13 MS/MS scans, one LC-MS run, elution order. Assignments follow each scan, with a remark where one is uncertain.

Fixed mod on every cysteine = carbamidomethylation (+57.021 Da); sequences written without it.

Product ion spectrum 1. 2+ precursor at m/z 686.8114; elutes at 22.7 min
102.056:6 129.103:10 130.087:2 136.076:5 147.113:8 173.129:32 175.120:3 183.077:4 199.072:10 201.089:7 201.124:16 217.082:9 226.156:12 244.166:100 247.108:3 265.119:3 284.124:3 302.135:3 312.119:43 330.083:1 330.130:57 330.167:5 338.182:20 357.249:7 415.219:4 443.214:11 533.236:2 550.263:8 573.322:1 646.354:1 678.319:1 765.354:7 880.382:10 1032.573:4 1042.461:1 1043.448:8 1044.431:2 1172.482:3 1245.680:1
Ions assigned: y1 +R at 175.120, y2 +Y at 338.182, y4 +PD at 550.263, y5 +Q at 678.319, y6 +S at 765.354, y7 +N(+0.98) at 880.382, y8 +Y at 1043.448, y9 +E at 1172.482, b2 +SL at 201.124, b3 +E at 330.167, y4-17 at 533.236, a2 at 173.129, immonium E at 102.056, immonium Y at 136.076
Match: SLEYN(+0.98)SQPDYR (confidence 0.99)
Elemental formula: C59H85N15O23; Error: +10.2 ppm; Matched intensity: 29%; Backbone bonds with an ion: 8 of 10; From protein: Ketol-acid reductoisomerase, mitochondrial (SMACR_03111, A0A8S8ZUD5); Residues: 360-370; Precursor neutral mass: 1371.608 Da

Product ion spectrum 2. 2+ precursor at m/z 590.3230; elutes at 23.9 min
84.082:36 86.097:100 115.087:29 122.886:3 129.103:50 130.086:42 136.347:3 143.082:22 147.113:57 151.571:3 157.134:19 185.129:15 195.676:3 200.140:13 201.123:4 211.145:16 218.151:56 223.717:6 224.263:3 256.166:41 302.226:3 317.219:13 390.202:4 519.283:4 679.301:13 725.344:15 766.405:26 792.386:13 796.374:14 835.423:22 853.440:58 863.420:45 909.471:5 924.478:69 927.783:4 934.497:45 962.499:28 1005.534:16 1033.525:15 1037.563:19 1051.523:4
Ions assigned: y1 +K at 147.113, y2 +A at 218.151, y3 +V at 317.219, y8 at 766.405, y9 +S at 853.440, y10 +A at 924.478, y11 +L at 1037.563, y11^2 at 519.283, b2 +AA at 143.082, b3 +L at 256.166, b8 at 679.301, b9 +L at 792.386, b10 +A at 863.420, b11 +V at 962.499, b12 +A at 1033.525, y1-18 at 129.103, y1-17 at 130.086, y2-18 at 200.140, y2-17 at 201.123, y9-18 at 835.423, a2 at 115.087, a11 at 934.497, a12 at 1005.534, internal AL-28 at 157.134, internal AL at 185.129, immonium K-17 at 84.082, immonium L/I at 86.097
Match: AALASGGELAVAK and a sodium ion in place of a proton (+21.982 Da), position not fixed by the fragments (confidence 0.90)
From protein: pyridoxal 5'-phosphate synthase (glutamine hydrolyzing) (SMACR_04671, A0A8S8ZUG5); Residues: 179-191; Precursor neutral mass: 1178.631 Da

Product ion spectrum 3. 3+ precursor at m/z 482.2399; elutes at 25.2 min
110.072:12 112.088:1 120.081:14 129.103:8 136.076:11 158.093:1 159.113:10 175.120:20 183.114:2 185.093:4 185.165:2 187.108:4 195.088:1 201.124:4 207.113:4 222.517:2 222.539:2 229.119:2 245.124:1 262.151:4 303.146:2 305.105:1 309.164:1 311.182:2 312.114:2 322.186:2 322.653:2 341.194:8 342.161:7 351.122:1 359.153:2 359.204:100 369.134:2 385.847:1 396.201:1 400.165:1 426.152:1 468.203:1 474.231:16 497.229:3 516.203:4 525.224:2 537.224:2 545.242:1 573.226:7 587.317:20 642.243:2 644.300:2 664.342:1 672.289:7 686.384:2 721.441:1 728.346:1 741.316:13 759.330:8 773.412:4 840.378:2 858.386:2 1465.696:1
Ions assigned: y1 +R at 175.120, y2 +S at 262.151, y3 +P at 359.204, y4 +D at 474.231, y5 +L at 587.317, y6 +V at 686.384, y7 +S at 773.412, b4 at 516.203, b5 +G at 573.226, b6 +V at 672.289, b7 +S at 759.330, b8 +V at 858.386, y1-17 at 158.093, y2-17 at 245.124, y3-18 at 341.194, b7-18 at 741.316, b8-18 at 840.378, a6 at 644.300, internal VS-28 at 159.113, internal PS at 185.093, internal VS at 187.108, internal GH at 195.088, internal LD-28 at 201.124, internal LD at 229.119, immonium H at 110.072, immonium R-17 at 112.088, immonium F at 120.081
Match: (+43.01)-FGHMGVSVLDPSR (confidence 0.75)
Precursor neutral mass: 1443.698 Da

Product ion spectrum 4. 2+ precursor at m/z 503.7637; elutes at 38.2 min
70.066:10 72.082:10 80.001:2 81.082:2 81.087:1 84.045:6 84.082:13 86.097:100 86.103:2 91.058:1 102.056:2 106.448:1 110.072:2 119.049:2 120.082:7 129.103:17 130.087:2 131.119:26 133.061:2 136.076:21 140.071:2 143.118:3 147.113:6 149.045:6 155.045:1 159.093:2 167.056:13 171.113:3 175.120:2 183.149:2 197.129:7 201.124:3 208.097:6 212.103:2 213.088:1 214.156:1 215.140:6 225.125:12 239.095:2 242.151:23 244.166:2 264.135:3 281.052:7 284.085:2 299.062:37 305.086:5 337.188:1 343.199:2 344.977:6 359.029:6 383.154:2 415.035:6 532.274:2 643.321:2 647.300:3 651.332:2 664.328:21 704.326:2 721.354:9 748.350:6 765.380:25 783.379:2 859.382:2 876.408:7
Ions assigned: y1 +N at 133.061, y2 +E(+21.98) at 284.085, y3 +V at 383.154, y6 +PAL at 664.328, y7 +T at 765.380, b2 +LQ at 242.151, b3 +T at 343.199, y6-17 at 647.300, y7-17 at 748.350, y8-17 at 876.408, b2-17 at 225.125, a2 at 214.156, internal PALVE(+21.98) at 532.274, immonium P at 70.066, immonium V at 72.082, immonium Q-17 at 84.045, immonium L/I at 86.097
Match: LQTPALVEN, carrying a sodium ion in place of a proton (+21.982 Da) at an undetermined site (confidence 0.90)
From protein: homocitrate synthase (SMACR_00737, A0A8S8ZY16); Residues: 417-425; Precursor neutral mass: 1005.513 Da

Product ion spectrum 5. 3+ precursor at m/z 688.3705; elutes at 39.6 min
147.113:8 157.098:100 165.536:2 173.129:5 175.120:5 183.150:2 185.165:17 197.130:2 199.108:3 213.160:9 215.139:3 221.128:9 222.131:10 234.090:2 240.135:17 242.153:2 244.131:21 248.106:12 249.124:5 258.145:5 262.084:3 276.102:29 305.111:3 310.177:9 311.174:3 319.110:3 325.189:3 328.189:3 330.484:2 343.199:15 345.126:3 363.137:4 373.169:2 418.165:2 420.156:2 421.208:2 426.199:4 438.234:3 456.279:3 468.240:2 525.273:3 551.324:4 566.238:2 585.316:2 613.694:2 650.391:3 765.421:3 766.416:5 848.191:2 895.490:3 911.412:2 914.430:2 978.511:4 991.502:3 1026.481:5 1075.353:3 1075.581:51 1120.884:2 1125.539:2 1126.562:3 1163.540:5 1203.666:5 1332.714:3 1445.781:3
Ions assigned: y1 +K at 147.113, y2 +Y at 310.177, y3 +Q at 438.234, y4 +L at 551.324, y5 +V at 650.391, y6 +D at 765.421, y9 +GGV at 978.511, y10 +P at 1075.581, y11 +K at 1203.666, y12 +E at 1332.714, y13 +I at 1445.781, b2 +(+43.01)-TM at 276.102, b3 +S at 363.137, b4 +G at 420.156, y3-17 at 421.208, b3-18 at 345.126, b11-17 at 1125.539, a2 at 248.106, internal SGV at 244.131, internal PGGV at 311.174, internal DVL at 328.189, internal SGVV at 343.199, internal PGGVD at 426.199
Match: (+43.01)-TMSGVVIEKPGGVDVLQYK (confidence 0.85)
Elemental formula: C91H151N23O29S; Error: +6.2 ppm; Matched intensity: 42%; Backbone bonds with an ion: 14 of 18; From protein: Probable quinone oxidoreductase (SMACR_01165, A0A8S8ZBI7); Residues: 8-26; Precursor neutral mass: 2062.090 Da

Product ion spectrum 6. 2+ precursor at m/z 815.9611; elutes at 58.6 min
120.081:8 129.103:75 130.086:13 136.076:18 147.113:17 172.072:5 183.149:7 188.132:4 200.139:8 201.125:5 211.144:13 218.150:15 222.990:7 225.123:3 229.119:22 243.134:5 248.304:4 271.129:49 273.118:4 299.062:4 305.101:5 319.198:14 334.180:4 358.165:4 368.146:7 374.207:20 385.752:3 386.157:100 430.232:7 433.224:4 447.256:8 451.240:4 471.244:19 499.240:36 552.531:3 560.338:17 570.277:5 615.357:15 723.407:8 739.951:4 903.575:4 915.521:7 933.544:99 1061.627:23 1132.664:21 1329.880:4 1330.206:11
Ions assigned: y1 +K at 147.113, y2 +A at 218.150, y3 +T at 319.198, y4 +Q at 447.256, y5 +L at 560.338, y6 +Y at 723.407, y8 +PI at 933.544, y9 +K at 1061.627, y10 +A at 1132.664, b2 +(+27.99)-EL at 271.129, b3 +D at 386.157, b4 +L at 499.240, b5 +A at 570.277, y1-18 at 129.103, y1-17 at 130.086, y2-18 at 200.139, y2-17 at 201.125, y4-17 at 430.232, b3-18 at 368.146, a2 at 243.134, a3 at 358.165, a4 at 471.244, internal PI-28 at 183.149, internal PI at 211.144, internal LD at 229.119, internal PIY at 374.207, immonium Y at 136.076
Match: (+27.99)-ELDLAKPIYLQTAK (confidence 0.90)
Elemental formula: C75H123N17O23; Error: +6.1 ppm; Matched intensity: 86%; Backbone bonds with an ion: 11 of 13; From protein: S-adenosylmethionine synthase (SMACR_04316, A0A8S8ZY57); Residues: 362-375; Precursor neutral mass: 1629.908 Da

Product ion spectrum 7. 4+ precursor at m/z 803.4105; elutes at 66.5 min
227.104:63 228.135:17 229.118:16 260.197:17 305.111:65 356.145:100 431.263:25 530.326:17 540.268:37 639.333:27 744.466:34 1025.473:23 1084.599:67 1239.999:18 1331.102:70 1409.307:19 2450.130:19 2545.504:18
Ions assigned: y2 +LK at 260.197, y5 +GGG at 431.263, y6 +V at 530.326, y8 +TL at 744.466, y11 +PGW at 1084.599, internal GGL at 228.135, internal PEE at 356.145, internal PEEIA at 540.268, internal PEEIAV at 639.333
Match: FSPEEIAVIDPAQYHHYQPGWTLVGGGLK with an M+1 precursor (confidence 0.55)
Precursor neutral mass: 3209.613 Da (M+1 peak)

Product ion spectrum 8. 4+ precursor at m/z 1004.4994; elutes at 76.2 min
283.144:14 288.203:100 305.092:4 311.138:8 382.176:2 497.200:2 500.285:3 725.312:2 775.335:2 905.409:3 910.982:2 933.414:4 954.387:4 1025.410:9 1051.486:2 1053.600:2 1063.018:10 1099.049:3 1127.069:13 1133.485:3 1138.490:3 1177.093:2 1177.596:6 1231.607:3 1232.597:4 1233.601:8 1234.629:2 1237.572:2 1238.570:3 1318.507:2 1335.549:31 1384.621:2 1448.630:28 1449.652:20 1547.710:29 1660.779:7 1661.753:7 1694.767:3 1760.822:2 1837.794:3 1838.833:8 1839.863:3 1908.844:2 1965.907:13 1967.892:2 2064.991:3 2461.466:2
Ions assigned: y2 +LR at 288.203, y4 +PD at 500.285, y16^2 at 910.982, y19^2 +GSC at 1063.018, y21^2 +GA at 1127.069, y35^3 at 1234.629, b2 +YF at 311.138, b3 +A at 382.176, b4 +D at 497.200, b6 +LD at 725.312, b8 +AH at 933.414, b10 +AE at 1133.485, b12 +SD at 1335.549, b13 +I at 1448.630, b14 +V at 1547.710, b15 +I at 1660.779, y9-17 at 1053.600, a2 at 283.144, a8 at 905.409, internal GSC at 305.092
Match: YFADLDAHAESDIVIVGAGSCGLSCAYVLSTLRPDLR with an M+3 precursor (confidence 0.90)
Elemental formula: C175H275N47O57S2; Matched intensity: 69%; Backbone bonds with an ion: 15 of 36; From protein: Thiazole biosynthetic enzyme (SMACR_06409, A0A8S8ZIK3); Residues: 72-108; Precursor neutral mass: 4013.968 Da (M+3 peak)

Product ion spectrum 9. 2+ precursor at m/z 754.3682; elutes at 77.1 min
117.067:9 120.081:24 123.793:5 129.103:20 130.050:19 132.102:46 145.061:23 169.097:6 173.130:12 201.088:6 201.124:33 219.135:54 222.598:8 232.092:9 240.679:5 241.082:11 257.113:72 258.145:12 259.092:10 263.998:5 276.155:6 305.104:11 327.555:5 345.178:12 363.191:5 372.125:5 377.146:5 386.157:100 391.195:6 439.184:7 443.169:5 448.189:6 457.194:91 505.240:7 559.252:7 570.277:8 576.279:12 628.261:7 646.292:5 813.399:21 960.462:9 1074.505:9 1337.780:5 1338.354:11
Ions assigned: y1 +L at 132.102, y2 +S at 219.135, y3 +G at 276.155, y4 +S at 363.191, b2 +(+27.99)-VE at 257.113, b3 +E at 386.157, b4 +A at 457.194, b5 +L at 570.277, b7 +KD at 813.399, b8 +F at 960.462, b9 +N at 1074.505, y2-18 at 201.124, y3-18 at 258.145, y4-18 at 345.178, b4-18 at 439.184, internal SG-28 at 117.067, internal SG at 145.061, internal EA at 201.088, internal SGS at 232.092, internal EE-18 at 241.082, internal EE at 259.092, internal DFN at 377.146, internal KDF at 391.195, internal KDFN at 505.240, immonium F at 120.081
Match: (+27.99)-VEEALKDFNASGSL (confidence 0.90)
Elemental formula: C65H102N16O25; Error: +1.1 ppm; Matched intensity: 79%; Backbone bonds with an ion: 11 of 13; From protein: Fructose-bisphosphate aldolase (SMACR_08213, A0A8S8ZDL3); Residues: 349-362; Precursor neutral mass: 1506.722 Da

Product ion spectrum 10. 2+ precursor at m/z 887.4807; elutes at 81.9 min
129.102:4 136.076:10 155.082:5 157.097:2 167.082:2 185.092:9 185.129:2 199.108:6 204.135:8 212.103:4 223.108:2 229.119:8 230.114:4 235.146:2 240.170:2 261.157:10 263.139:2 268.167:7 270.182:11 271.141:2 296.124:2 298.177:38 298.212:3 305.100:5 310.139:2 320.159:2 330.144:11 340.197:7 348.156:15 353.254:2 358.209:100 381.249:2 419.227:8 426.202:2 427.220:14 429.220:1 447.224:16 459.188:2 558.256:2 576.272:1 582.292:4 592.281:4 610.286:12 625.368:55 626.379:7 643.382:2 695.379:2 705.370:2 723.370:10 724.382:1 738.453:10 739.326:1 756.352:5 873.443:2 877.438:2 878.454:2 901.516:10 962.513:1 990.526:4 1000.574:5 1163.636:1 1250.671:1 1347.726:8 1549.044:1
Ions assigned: y2 +GK at 204.135, y3 +G at 261.157, y4 +P at 358.209, y7 +PGI at 625.368, y8 +L at 738.453, y9 +Y at 901.516, y12 +SYV at 1250.671, y13 +P at 1347.726, b2 +(+27.99)-GL at 199.108, b3 +V at 298.177, b4 +E at 427.220, b8 at 873.443, y1-18 at 129.102, y4-18 at 340.197, b7-18 at 756.352, a3 at 270.182, internal PG at 155.082, internal PS-28 at 157.097, internal PS-18 at 167.082, internal PS at 185.092, internal PGG at 212.103, internal VE at 229.119, internal YV-28 at 235.146, internal YV at 263.139, internal LPG at 268.167, internal PSY-18 at 330.144, internal PSY at 348.156, internal LPGI at 381.249, internal YVY at 426.202, internal PSYV at 447.224, internal PSYVY at 610.286, internal PSYVYL at 723.370, immonium Y at 136.076
Match: (+27.99)-GLVEPSYVYLPGIPGGK (confidence 0.90)
Elemental formula: C84H128N18O24; Error: +6.7 ppm; Matched intensity: 83%; Backbone bonds with an ion: 10 of 16; From protein: Malate dehydrogenase (SMACR_07106, A0A8S8ZPP0); Residues: 250-266; Precursor neutral mass: 1772.947 Da

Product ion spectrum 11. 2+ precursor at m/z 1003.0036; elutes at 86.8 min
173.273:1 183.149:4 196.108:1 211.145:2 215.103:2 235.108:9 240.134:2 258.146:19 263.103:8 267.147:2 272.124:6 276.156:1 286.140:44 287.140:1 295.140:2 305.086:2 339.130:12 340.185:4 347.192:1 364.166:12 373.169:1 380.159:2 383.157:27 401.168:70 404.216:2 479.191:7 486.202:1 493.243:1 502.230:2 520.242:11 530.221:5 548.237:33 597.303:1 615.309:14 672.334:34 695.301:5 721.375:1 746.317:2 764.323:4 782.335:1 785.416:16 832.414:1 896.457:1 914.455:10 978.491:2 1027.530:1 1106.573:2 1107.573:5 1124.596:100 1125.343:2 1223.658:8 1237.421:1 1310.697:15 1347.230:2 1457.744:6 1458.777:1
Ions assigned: y2 +EK at 276.156, y3 +A at 347.192, y4 +G at 404.216, y6 +PN at 615.309, y7 +G at 672.334, y8 +L at 785.416, y9 +E at 914.455, y11 +PI at 1124.596, y12 +V at 1223.658, y13 +S at 1310.697, b3 +(+27.99)-TGV at 286.140, b4 +D at 401.168, b5 +F at 548.237, b6 +F at 695.301, b7 +S at 782.335, y6-18 at 597.303, y9-18 at 896.457, y11-18 at 1106.573, y11-17 at 1107.573, b4-18 at 383.157, b5-18 at 530.221, b7-18 at 764.323, a3 at 258.146, a4 at 373.169, a5 at 520.242, internal PI-28 at 183.149, internal PI at 211.145, internal VD at 215.103, internal FS at 235.108, internal DF at 263.103, internal GVD at 272.124, internal PIE at 340.185
Match: (+27.99)-TGVDFFSVPIELGPNGAEK (confidence 0.90)
Elemental formula: C91H137N21O30; Error: +4.3 ppm; Matched intensity: 87%; Backbone bonds with an ion: 13 of 18; From protein: Malate dehydrogenase (SMACR_07106, A0A8S8ZPP0); Residues: 272-290; Precursor neutral mass: 2003.993 Da

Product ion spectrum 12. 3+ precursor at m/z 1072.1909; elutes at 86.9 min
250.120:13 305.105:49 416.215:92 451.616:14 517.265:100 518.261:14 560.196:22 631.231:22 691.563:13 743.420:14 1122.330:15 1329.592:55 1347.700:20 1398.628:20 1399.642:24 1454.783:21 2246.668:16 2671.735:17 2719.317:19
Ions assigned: y4 at 416.215, y5 +T at 517.265, y7 +LI at 743.420, y13 at 1347.700, a2 at 250.120
Match: NYDGDVQSDIVAQGFGSLGLM(+15.99)TSVLITPDGK with an M+1 precursor (confidence 0.20); alternatively N(+0.98)YDGDVQSDIVAQGFGSLGLM(+15.99)TSVLITPDGK (confidence 0.20); alternatively NYDGDVQSDIVAQ(+0.98)GFGSLGLM(+15.99)TSVLITPDGK (confidence 0.10); alternatively NYDGDVQ(+0.98)SDIVAQGFGSLGLM(+15.99)TSVLITPDGK (confidence 0.10)
Deamidation and a 13C precursor both add about 1 Da.
Precursor neutral mass: 3213.551 Da (M+1 peak)

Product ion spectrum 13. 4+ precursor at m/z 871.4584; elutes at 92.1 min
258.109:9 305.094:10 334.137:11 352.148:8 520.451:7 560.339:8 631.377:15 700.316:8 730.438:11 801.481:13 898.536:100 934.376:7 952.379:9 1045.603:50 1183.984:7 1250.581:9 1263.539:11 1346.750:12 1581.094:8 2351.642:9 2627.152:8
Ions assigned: y6 at 560.339, y7 +A at 631.377, y8 +V at 730.438, y9 +A at 801.481, y10 +P at 898.536, y11 +F at 1045.603, y14 +STI at 1346.750, b3 +TSY at 352.148, b9 at 952.379, b3-18 at 334.137, b9-18 at 934.376, b12-18 at 1263.539, internal QE at 258.109
Match: TSYPAACNSVETLLVQESALSTIFPAVASALAAK with an M+2 precursor (confidence 0.85)
Elemental formula: C154H250N38O51S; Matched intensity: 80%; Backbone bonds with an ion: 9 of 33; From protein: glutamate-5-semialdehyde dehydrogenase (SMACR_08386, A0A8S8ZL34); Residues: 256-289; Precursor neutral mass: 3481.804 Da (M+2 peak)

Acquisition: The specimen is from Sordaria macrospora. The study compares the proteomes of wild-type Sordaria macrospora sexual spores (ascospores) and vegetative mycelium to understand spore stress resistance. Three biological replicates per stage were analysed by label-free quantitative LC-MS after gel fractionation of each sample. Experimental condition: genotype: wild type; medium: SWG medium. For digestion, trypsin was used. Fragmentation was carried out by HCD, with Q Exactive HF as the instrument.